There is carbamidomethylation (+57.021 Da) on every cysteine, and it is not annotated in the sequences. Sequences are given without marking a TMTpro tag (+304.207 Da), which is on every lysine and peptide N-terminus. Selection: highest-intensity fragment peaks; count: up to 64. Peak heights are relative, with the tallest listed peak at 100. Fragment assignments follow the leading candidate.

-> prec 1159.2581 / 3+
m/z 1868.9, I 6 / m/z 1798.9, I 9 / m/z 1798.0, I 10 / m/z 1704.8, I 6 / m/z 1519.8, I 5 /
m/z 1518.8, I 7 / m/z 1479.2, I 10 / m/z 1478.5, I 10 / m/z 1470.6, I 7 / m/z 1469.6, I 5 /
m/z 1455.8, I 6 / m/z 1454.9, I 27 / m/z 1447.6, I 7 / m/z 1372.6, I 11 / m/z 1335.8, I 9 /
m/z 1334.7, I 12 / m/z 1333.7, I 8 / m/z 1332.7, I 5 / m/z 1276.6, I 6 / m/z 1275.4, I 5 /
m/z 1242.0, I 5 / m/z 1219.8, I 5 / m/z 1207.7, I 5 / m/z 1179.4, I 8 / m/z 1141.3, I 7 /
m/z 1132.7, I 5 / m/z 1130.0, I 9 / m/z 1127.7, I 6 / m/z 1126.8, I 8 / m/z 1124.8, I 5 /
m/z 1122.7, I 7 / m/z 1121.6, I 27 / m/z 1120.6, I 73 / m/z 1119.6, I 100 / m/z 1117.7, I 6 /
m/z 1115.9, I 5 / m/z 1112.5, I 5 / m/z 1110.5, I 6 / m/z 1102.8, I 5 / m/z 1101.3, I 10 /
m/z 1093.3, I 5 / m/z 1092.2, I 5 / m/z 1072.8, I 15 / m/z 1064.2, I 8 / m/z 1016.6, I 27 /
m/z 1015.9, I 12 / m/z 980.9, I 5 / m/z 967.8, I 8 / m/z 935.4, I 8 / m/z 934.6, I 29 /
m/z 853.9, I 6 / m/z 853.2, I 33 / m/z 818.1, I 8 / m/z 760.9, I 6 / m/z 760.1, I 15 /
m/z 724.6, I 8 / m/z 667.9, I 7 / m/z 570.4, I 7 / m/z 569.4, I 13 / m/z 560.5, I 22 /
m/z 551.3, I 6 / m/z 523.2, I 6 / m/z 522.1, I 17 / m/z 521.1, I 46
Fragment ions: y5 = 569.4, y10 = 1119.6, y10^2+ = 560.5, y13 = 1332.7, b9 = 1334.7, b10 = 1447.6, b10^2+ = 724.6, b11 = 1518.8, b11^2+ = 760.1, b13 = 1704.8, b13^2+ = 853.2, b14^2+ = 934.6, b15^2+ = 1015.9, b16^2+ = 1072.8, b17^2+ = 1101.3, b18^2+ = 1130.0, b19^2+ = 1179.4, b22^2+ = 1333.7, y5-H2O = 551.3, b17-H2O^2+ = 1092.2, y10 iso1 = 1120.6, b9 iso1 = 1335.8, b11 iso1 = 1519.8
Top candidate: SVEQDNDLELADAYYLGGVPPDQLPPSLR - 90%
Mass error: +1.3 ppm
Matched intensity: 52%
Species: Homo sapiens
Precursor neutral mass: 3474.752 Da
Termini: one end was not made by the enzyme

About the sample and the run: Organism(s): Homo sapiens. Sample details: material: retina (macular punch inferior to fovea); mixed in multiplex: post-mortem interval 12 h and 18 h, 7 donors; fraction: high pH fraction 20% acetonitrile. Proteins were digested with trypsin. Peptides were fragmented with CID and the spectra were recorded on Orbitrap Eclipse. Expect fragment mass errors of up to 0.5 m/z.